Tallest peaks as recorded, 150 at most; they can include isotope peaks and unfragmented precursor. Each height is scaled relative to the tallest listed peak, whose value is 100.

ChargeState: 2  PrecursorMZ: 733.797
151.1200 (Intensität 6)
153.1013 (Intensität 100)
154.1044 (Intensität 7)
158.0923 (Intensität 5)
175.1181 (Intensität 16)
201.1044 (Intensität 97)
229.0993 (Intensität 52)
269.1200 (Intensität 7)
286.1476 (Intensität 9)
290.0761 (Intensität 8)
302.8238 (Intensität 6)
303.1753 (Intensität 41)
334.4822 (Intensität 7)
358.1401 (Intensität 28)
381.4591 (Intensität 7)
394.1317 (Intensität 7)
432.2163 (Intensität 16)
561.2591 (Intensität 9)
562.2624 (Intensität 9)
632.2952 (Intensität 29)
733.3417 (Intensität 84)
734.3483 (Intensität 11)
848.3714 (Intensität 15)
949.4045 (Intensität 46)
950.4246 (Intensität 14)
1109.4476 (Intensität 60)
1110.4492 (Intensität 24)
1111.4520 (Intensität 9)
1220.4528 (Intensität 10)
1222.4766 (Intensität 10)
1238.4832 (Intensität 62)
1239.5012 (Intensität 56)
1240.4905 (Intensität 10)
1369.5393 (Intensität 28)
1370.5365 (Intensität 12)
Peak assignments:
201.1044	a2
1238.4832	y10
1109.4476	y9
229.0993	b2
949.4045	y8
303.1753	y2
632.2952	y5
358.1401	b3
1369.5393	y11
1110.4492	y9 iso1
175.1181	y1
432.2163	y3
848.3714	y7
1370.5365	y11 iso1
561.2591	y4
1111.4520	y9 iso2
286.1476	y2-NH3
290.0761	int. EC[Carbamidomethyl]
158.0923	y1-NH3
Putative IDs:
1. PMEC[Carbamidomethyl]TDTAEEQR (99%)
Modified residues: carbamidomethylation on C4
Molecular formula: C56H91N17O25S2
Calculated monoisotopic mass: 1465.5813 Da
Matched intensity: 62%
Backbone bonds with an ion: 10 of 11
Protein: Mini-chromosome maintenance complex-binding protein (MCMBP, Q9BTE3)
Location: 284-295
Taxon: Homo sapiens
Observed mass: 1465.579 Da

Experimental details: The sample material stems from Homo sapiens. Sample conditions: strain: HEK-293; material: cells; method: Q Exactive shotgun LC-MS/MS. Spectra were acquired by HCD fragmentation.